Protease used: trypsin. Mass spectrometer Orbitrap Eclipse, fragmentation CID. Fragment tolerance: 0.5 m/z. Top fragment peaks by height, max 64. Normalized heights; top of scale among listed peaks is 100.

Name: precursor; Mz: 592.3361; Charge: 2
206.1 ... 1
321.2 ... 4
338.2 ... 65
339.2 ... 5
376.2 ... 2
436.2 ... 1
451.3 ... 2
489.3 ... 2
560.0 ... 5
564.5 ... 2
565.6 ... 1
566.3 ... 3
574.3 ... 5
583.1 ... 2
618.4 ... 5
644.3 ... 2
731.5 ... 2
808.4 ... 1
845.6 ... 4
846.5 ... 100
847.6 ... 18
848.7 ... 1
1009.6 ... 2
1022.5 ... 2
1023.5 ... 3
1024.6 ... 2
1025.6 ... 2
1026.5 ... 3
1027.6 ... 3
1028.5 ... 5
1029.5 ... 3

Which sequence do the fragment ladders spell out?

Since the precursor at m/z 592.3361 has charge 2+, its neutral mass is 1182.658 Da.

b ions in order from the N-terminus, measured from a proton (1.007):
b2 489.3: +488.3 = a gap that could be A + L/I, or P + S, after taking off the terminal +304.21
b3 618.4: +129.1 = E
b4 731.5: +113.1 = L/I
b5 846.5: +115.0 = D
b6 1009.6: +163.1 = Y
Beyond the last b ion, up to the whole peptide (MH+, less water): 156.1 = R

Partial sequence: [gap 488.3]ELDYR. I and L are not distinguished.

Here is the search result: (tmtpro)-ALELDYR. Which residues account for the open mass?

488.3 = (tmtpro)-AL (calculated 488.328)
The peptide's calculated mass is 1182.657 Da.

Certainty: confident, 99%
Ion assignments: 321.2 [y2-NH3], 338.2 [y2], 489.3 [b2], 566.3 [y4], 618.4 [b3], 731.5 [b4], 846.5 [b5], 847.6 [b5 isotope], 1009.6 [b6]